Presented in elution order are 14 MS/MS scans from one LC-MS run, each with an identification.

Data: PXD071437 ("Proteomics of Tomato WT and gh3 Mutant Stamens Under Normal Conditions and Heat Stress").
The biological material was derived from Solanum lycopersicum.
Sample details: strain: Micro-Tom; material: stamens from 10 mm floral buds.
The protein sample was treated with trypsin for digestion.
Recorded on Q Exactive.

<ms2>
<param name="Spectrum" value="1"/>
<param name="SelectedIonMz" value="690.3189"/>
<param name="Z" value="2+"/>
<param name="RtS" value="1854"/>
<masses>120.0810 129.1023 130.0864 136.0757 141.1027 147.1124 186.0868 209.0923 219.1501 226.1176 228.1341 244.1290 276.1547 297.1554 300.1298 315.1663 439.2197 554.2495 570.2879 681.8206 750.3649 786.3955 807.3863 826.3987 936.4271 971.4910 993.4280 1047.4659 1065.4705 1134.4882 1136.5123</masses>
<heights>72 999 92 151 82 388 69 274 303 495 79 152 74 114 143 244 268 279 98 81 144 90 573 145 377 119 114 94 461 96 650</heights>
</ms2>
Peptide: DKAEEGPVDYEK (99%)
Error: -1.4 ppm
Share of listed intensity explained: 78%
Order taken from the database: D1-K2, P7-V8
Ions assigned:
y1-H2O 129.1023
y1-NH3 130.0864
Y immonium 136.0757
y1 147.1124
b2-H2O 226.1176
b2 244.1290
y2 276.1547
b3-H2O 297.1554
b3 315.1663
y3 439.2197
y4 554.2495
y6 750.3649
y7 807.3863
b8 826.3987
y8 936.4271
y9-H2O 1047.4659
y9 1065.4705
y10 1136.5123

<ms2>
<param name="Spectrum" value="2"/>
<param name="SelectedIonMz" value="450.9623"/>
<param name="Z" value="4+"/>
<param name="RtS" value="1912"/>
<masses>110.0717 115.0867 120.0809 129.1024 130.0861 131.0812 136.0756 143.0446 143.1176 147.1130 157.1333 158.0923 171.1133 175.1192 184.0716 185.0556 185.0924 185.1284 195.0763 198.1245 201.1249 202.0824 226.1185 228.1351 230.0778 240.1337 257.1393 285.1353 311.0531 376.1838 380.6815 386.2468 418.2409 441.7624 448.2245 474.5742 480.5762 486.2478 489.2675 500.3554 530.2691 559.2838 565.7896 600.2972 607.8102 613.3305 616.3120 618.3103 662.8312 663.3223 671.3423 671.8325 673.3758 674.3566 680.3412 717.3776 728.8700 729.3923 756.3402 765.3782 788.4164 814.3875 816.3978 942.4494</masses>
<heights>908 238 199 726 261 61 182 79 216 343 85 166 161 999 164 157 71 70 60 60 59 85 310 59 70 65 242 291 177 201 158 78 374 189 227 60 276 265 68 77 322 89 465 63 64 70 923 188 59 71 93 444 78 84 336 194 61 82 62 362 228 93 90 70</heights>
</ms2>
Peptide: NDDPQTASRPWDKDR (99%)
Error: +0.8 ppm
Share of listed intensity explained: 36%
Order taken from the database: N1-D2, S8-R9, P10-D12
Ions assigned:
y1-NH3 158.0923
y1 175.1192
a2 202.0824
b2 230.0778
y3 418.2409
y12+++ 486.2478
y8++ 530.2691
y9++ 565.7896
y10++ 616.3120
y11-H2O++ 671.3423
y11-NH3++ 671.8325
y11++ 680.3412
y12++ 728.8700
b13++ 756.3402
y6 816.3978
Another precursor seems to contribute: HFEIGGDK (2+, m/z 451.72): y1 147.1130, b2 285.1353, y4 376.1838, y5 489.2675, y6 618.3103, y7 765.3782

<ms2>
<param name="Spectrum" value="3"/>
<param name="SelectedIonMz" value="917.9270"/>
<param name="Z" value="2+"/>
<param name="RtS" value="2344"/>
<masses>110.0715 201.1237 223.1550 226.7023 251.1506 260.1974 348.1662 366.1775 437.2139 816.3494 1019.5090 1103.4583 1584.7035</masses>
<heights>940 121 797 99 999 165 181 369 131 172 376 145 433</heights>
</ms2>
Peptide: HLDATYDSAETQQDIK (90%)
Error: +0.7 ppm
Share of listed intensity explained: 96%
Order taken from the database: H1-L2, T5-D7, S8-E10, T11-D14, I15-K16
Ions assigned:
H immonium 110.0715
a2 223.1550
b2 251.1506
y2 260.1974
b3-H2O 348.1662
b3 366.1775
b4 437.2139
b7 816.3494
y9 1019.5090
b10 1103.4583
y14 1584.7035

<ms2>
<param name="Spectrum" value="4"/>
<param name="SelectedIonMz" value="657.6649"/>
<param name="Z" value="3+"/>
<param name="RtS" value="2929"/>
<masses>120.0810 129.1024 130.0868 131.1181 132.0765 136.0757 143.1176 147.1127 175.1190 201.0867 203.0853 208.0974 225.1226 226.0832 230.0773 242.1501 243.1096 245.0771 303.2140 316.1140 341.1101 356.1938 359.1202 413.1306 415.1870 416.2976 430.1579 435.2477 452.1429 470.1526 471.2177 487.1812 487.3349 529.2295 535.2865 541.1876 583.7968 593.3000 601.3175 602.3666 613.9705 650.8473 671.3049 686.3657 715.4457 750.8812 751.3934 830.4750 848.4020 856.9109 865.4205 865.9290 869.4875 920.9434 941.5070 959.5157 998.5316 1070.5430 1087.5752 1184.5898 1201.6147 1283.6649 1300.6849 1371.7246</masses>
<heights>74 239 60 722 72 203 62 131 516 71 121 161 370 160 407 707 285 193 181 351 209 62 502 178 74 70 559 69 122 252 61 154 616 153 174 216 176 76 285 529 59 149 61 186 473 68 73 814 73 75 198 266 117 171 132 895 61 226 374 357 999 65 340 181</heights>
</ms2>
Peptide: IQNDEAVNQEDIDALKR (99%)
Error: +1.2 ppm
Share of listed intensity explained: 77%
Order taken from the database: I1-Q2
Ions assigned:
y1 175.1190
internal EA 201.0867
b2-NH3 225.1226
internal ND 230.0773
b2 242.1501
internal QN 243.1096
internal DE 245.0771
y2 303.2140
internal DEA 316.1140
internal NDE-H2O 341.1101
b3 356.1938
internal NDE 359.1202
y3 416.2976
internal NDEA 430.1579
b4 471.2177
internal QNDE 487.1812
y4 487.3349
y9-H2O++ 535.2865
y10++ 601.3175
y5 602.3666
y11++ 650.8473
b6 671.3049
y12++ 686.3657
y6 715.4457
y13++ 750.8812
y7 830.4750
y15-NH3++ 856.9109
y15++ 865.4205
y15++ M+1 865.9290
y16-NH3++ 920.9434
y8-H2O 941.5070
y8 959.5157
y9-NH3 1070.5430
y9 1087.5752
y10-NH3 1184.5898
y10 1201.6147
y11-NH3 1283.6649
y11 1300.6849
y12 1371.7246

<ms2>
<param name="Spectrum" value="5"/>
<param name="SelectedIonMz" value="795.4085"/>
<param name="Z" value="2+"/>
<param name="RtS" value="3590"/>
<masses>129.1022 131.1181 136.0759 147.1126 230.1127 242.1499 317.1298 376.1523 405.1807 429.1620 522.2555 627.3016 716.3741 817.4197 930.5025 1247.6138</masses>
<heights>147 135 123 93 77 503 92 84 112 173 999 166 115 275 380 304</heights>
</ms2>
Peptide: IQTPTDDVVVPYDK (90%)
Error: +2.5 ppm
Share of listed intensity explained: 71%
Order taken from the database: I1-Q2, P4-V10, P11-D13
Ions assigned:
y1-H2O 129.1022
Y immonium 136.0759
y1 147.1126
internal QT 230.1127
b2 242.1499
internal PYD 376.1523
internal PTDD 429.1620
y4 522.2555
internal PTDDVV 627.3016
y11 1247.6138

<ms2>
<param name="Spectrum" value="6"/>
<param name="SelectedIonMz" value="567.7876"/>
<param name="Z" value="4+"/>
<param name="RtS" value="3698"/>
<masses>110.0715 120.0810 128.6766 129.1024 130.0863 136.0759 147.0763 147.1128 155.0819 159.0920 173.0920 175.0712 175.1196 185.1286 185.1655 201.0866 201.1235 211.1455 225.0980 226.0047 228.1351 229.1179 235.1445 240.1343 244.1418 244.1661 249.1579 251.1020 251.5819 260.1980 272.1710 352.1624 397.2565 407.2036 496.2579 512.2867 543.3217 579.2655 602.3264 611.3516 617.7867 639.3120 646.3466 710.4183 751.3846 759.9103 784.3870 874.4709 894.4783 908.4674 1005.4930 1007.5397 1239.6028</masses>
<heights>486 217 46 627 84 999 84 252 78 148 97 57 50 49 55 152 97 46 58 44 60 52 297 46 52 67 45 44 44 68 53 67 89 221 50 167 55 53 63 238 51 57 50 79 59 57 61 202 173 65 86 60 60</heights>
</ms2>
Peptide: SSNM(ox)TTLNLSHNELVVDHLK (90%)
Error: -0.1 ppm
Share of listed intensity explained: 36%
Order taken from the database: N3-S10, H11-L14
Ions assigned:
H immonium 110.0715
y1-H2O 129.1024
y1-NH3 130.0863
a2 147.0763
y1 147.1128
b2 175.0712
y2 260.1980
internal VDH 352.1624
y3 397.2565
y4 512.2867
y10++ 602.3264
y5 611.3516
y6 710.4183

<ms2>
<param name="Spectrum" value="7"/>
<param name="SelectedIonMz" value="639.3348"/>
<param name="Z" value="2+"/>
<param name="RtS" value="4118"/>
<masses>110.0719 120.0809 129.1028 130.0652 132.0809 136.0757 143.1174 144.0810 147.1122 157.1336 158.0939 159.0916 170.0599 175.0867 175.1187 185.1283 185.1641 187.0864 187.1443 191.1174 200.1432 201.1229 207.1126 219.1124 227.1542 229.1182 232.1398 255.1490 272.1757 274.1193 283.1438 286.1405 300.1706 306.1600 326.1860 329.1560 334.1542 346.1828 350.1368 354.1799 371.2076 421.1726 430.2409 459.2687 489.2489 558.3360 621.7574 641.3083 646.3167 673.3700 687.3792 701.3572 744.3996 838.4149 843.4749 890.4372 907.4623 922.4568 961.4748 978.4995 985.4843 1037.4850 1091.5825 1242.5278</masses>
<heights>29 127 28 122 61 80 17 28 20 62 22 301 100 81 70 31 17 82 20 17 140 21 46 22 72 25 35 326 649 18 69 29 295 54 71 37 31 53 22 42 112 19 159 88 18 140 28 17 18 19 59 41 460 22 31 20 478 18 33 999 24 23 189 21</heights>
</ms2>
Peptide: WLAYGEVINGR (99%)
Error: -1.1 ppm
Share of listed intensity explained: 68%
Order taken from the database: none
Ions assigned:
Y immonium 136.0757
internal LA-CO 157.1336
y1-NH3 158.0939
W immonium 159.0916
y1 175.1187
internal LA 185.1283
internal EV-CO 201.1229
internal EV 229.1182
y2 232.1398
a2 272.1757
internal GEV 286.1405
b2 300.1706
y3-NH3 329.1560
y3 346.1828
internal YGE 350.1368
b3 371.2076
internal AYGE 421.1726
y4 459.2687
y5 558.3360
y6 687.3792
y7 744.3996
y8-NH3 890.4372
y8 907.4623
y9-NH3 961.4748
y9 978.4995
y10 1091.5825

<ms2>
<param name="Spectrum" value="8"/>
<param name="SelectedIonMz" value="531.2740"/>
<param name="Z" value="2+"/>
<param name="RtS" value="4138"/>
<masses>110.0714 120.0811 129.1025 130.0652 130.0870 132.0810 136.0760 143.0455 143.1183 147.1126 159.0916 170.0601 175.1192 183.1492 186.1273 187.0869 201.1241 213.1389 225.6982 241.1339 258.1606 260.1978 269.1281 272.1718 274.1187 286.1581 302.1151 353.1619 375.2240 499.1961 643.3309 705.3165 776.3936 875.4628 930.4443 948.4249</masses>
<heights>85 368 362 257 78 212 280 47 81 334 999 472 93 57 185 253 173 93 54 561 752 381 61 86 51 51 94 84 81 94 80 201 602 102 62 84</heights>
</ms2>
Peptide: WVGGTWDLK (99%)
Error: -0.7 ppm
Share of listed intensity explained: 49%
Order taken from the database: G3-W6
Ions assigned:
y1-H2O 129.1025
y1-NH3 130.0870
y1 147.1126
W immonium 159.0916
a2 258.1606
y2 260.1978
internal WD-CO 274.1187
b2 286.1581
internal WD 302.1151
y3 375.2240
y7 776.3936
y8 875.4628

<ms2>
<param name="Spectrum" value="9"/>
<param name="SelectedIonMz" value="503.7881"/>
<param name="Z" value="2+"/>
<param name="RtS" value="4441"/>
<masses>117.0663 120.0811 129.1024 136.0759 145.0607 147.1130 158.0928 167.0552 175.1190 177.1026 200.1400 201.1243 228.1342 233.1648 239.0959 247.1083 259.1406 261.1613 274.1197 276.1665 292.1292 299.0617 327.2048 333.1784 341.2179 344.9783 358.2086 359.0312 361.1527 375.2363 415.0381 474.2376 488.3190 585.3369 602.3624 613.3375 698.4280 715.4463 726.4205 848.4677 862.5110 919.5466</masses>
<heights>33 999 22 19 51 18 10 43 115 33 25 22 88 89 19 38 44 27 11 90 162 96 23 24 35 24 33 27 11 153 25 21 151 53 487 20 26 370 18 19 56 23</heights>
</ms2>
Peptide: SGFLNLVTR (99%)
Error: +0.9 ppm
Share of listed intensity explained: 86%
Order taken from the database: S1-G2
Ions assigned:
a2 117.0663
F immonium 120.0811
b2 145.0607
y1-NH3 158.0928
y1 175.1190
internal LN-CO 200.1400
internal VT 201.1243
internal LN 228.1342
internal FL-CO 233.1648
y2-NH3 259.1406
internal FL 261.1613
b3-H2O 274.1197
y2 276.1665
b3 292.1292
internal NLV 327.2048
internal LNL 341.2179
y3-NH3 358.2086
y3 375.2363
y4 488.3190
y5-NH3 585.3369
y5 602.3624
y6 715.4463
y7 862.5110

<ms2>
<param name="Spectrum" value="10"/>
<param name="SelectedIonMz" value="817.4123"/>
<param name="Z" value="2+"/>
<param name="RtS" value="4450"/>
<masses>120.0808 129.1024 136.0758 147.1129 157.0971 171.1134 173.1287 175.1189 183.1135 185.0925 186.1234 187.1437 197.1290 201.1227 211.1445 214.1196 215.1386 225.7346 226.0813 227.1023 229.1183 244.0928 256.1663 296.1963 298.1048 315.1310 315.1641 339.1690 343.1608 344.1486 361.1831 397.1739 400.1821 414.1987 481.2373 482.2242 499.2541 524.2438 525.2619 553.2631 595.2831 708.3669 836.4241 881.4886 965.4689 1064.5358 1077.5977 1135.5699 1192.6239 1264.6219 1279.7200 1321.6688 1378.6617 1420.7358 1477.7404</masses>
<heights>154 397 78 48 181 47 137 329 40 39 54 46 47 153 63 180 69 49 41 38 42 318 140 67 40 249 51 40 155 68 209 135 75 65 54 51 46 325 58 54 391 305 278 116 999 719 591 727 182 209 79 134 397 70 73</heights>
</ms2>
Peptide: GVVNEAVEQIAYADR (99%)
Error: -0.4 ppm
Share of listed intensity explained: 75%
Order taken from the database: G1-V2, A13-D14
Ions assigned:
a2 129.1024
Y immonium 136.0758
b2 157.0971
internal AV 171.1134
y1 175.1189
internal VN-CO 186.1234
internal VE-CO 201.1227
internal VN 214.1196
internal NE-H2O 226.0813
internal VE 229.1183
internal NE 244.0928
b3 256.1663
internal NEA 315.1310
internal VNE 343.1608
y3 361.1831
internal VNEA 414.1987
b5-H2O 481.2373
b5-NH3 482.2242
b5 499.2541
y4 524.2438
b6-NH3 553.2631
y5 595.2831
y6 708.3669
y7 836.4241
y8 965.4689
y9 1064.5358
y10 1135.5699
y11 1264.6219
y12 1378.6617
y13 1477.7404
Another precursor seems to contribute: LTVEDPVTVEYITR (2+, m/z 817.93): b2 215.1386, y9 1077.5977, y10 1192.6239, y11 1321.6688, y12 1420.7358

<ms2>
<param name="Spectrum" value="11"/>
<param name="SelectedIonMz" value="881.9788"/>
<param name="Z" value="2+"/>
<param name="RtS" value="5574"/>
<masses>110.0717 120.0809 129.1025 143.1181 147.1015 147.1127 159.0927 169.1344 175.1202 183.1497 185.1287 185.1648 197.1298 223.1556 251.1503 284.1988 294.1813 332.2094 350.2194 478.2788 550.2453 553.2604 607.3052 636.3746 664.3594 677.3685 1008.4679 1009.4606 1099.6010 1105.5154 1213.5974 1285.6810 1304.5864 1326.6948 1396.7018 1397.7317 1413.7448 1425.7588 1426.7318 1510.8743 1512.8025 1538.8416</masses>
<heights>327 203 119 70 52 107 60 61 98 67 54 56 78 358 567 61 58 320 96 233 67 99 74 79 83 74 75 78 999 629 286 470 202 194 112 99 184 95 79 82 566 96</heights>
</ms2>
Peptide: HLVQWPIEELETLR (90%)
Error: +1.0 ppm
Share of listed intensity explained: 58%
Order taken from the database: H1-L2, P6-L13
Ions assigned:
H immonium 110.0717
W immonium 159.0927
y1 175.1202
a2 223.1556
b2 251.1503
b3-H2O 332.2094
b3 350.2194
b4 478.2788
b5 664.3594
y9 1099.6010
y10 1285.6810
y11-NH3 1396.7018
y11 1413.7448
y12 1512.8025

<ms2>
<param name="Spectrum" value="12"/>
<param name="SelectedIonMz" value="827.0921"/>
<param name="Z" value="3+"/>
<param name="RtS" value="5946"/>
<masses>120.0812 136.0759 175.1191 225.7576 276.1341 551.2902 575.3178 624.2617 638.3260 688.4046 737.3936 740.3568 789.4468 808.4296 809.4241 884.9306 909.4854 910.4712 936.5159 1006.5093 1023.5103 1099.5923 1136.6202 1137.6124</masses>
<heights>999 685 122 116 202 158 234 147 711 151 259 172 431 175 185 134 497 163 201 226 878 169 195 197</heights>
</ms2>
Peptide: QDPTQAVASGIFQINTAVSTFQR (90%)
Error: +1.7 ppm
Share of listed intensity explained: 58%
Order taken from the database: Q1-V7, A8-I14, T20-Q22
Ions assigned:
F immonium 120.0812
y1 175.1191
internal FQ 276.1341
y4 551.2902
b6-NH3 624.2617
y5 638.3260
y6 737.3936
b7 740.3568
y7 808.4296
y8 909.4854
y9 1023.5103

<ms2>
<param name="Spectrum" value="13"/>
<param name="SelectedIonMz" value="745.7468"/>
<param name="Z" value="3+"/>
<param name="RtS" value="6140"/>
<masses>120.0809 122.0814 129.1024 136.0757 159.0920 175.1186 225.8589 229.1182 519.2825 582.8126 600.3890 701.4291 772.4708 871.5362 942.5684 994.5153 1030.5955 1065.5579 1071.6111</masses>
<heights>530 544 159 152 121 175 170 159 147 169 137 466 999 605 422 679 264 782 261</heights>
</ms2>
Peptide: SMVGHLLGAAGAVEAVATIQAIR (90%)
Error: -0.9 ppm
Share of listed intensity explained: 70%
Order taken from the database: S1-G11, I19-I22
Ions assigned:
y1 175.1186
internal VE 229.1182
b13++ 582.8126
y5 600.3890
y6 701.4291
y7 772.4708
y8 871.5362
y9 942.5684
b11 994.5153
b12 1065.5579
y10 1071.6111

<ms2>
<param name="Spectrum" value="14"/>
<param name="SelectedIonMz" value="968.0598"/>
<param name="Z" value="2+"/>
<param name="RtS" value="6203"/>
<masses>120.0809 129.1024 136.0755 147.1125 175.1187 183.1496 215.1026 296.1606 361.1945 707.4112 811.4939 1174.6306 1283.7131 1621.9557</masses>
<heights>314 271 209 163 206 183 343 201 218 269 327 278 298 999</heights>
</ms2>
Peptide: (ac)-ATVPLKDELDIVIPTIR (90%)
Error: -2.0 ppm
Share of listed intensity explained: 48%
Order taken from the database: A1-T2, P4-K6, D7-I16
Ions assigned:
y1 175.1187
b2 215.1026
b3-H2O 296.1606
y11 1283.7131
y14 1621.9557